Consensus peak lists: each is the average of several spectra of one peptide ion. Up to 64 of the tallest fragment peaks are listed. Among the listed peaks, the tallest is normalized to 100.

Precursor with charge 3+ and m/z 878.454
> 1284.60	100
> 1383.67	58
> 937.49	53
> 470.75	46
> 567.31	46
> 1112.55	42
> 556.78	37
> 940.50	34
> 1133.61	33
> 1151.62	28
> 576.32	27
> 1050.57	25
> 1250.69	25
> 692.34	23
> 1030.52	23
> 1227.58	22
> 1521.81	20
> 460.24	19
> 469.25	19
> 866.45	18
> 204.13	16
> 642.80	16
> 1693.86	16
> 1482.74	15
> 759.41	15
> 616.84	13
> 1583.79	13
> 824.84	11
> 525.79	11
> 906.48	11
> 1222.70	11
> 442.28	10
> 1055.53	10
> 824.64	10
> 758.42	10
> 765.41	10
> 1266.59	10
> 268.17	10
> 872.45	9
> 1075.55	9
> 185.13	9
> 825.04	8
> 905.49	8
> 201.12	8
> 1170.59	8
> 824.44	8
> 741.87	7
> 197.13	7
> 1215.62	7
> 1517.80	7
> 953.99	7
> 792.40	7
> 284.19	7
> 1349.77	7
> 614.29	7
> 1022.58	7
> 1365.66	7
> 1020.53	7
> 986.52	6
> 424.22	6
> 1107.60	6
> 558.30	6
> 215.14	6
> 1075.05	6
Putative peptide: GGRIFSFTALTVVGDGN(+0.98)GRVGFGYGK
ID confidence: almost certain, 99%
Alternatives: none found
Modifications: deamidation on N17; Monoisotopic mass: 2632.3398 Da; Matched intensity: 83%; Species: Escherichia coli; Order taken from the database: G1-F7, G18-R19, V20-F22, G23-Y24, G25-K26
Peak labels: 185.13 (AL internal), 197.13 (LT-H2O internal), 201.12 (TV internal), 204.13 (y2), 215.14 (LT internal), 424.22 (y4), 460.24 (b9-H2O 2+), 469.25 (b9 2+), 470.75 (y9 2+), 525.79 (b10 2+), 556.78 (y11 2+), 567.31 (b11-H2O 2+), 576.32 (b11 2+), 614.29 (y12 2+), 616.84 (b12-H2O 2+), 642.80 (y13 2+), 692.34 (y14 2+), 741.87 (y15 2+), 765.41 (b7), 792.40 (y16 2+), 866.45 (b8), 872.45 (precursor-H2O 3+), 937.49 (b9), 940.50 (y9), 953.99 (b19 2+), 1022.58 (a10), 1050.57 (b10), 1055.53 (y10), 1112.55 (y11), 1133.61 (b11-H2O), 1151.62 (b11), 1215.62 (b24 2+), 1222.70 (a12), 1227.58 (y12), 1250.69 (b12), 1266.59 (y13-H2O), 1284.60 (y13), 1349.77 (b13), 1365.66 (y14-H2O), 1383.67 (y14), 1482.74 (y15), 1521.81 (b15), 1583.79 (y16), 1693.86 (b17)

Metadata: Sample from Escherichia coli. Fragmentation mode: HCD.